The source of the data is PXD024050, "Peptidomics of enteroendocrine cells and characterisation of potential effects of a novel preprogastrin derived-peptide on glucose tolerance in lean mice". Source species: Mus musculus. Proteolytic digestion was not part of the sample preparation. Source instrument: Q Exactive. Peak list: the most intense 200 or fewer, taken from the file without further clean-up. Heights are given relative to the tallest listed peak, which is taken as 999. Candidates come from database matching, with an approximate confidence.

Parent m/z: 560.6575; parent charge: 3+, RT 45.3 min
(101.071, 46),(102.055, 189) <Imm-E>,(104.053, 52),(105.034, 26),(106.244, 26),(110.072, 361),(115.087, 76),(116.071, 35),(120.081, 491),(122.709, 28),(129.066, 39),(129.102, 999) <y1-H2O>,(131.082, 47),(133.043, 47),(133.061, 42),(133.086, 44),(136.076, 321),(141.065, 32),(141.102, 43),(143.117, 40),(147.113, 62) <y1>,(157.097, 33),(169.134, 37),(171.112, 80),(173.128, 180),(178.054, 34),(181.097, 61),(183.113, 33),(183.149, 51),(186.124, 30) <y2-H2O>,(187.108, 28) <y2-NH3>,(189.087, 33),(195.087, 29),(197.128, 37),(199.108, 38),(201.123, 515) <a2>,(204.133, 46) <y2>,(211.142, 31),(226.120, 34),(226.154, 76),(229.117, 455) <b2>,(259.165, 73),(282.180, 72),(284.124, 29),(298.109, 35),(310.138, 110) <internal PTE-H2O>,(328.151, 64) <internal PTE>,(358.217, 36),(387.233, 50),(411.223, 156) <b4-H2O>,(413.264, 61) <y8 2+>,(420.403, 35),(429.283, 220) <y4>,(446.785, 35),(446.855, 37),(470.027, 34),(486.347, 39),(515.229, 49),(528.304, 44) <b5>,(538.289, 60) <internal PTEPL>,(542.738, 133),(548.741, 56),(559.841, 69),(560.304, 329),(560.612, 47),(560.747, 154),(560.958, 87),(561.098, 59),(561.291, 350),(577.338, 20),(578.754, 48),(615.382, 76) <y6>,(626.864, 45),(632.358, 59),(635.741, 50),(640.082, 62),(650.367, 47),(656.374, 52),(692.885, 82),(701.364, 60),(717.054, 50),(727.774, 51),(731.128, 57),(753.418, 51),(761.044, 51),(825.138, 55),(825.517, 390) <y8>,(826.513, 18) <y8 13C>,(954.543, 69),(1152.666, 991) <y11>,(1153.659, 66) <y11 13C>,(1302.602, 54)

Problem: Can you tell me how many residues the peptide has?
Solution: The peptide has 16 residues.

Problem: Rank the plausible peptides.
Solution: VEVTVPTEPLSVPKGK (prob. 99%)

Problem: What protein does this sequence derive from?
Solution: V-set and immunoglobulin domain-containing protein 2 (Vsig2, Q9Z109), residues 25 to 40.

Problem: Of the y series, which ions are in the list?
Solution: y1, y2, y4, y6, y8 and y11.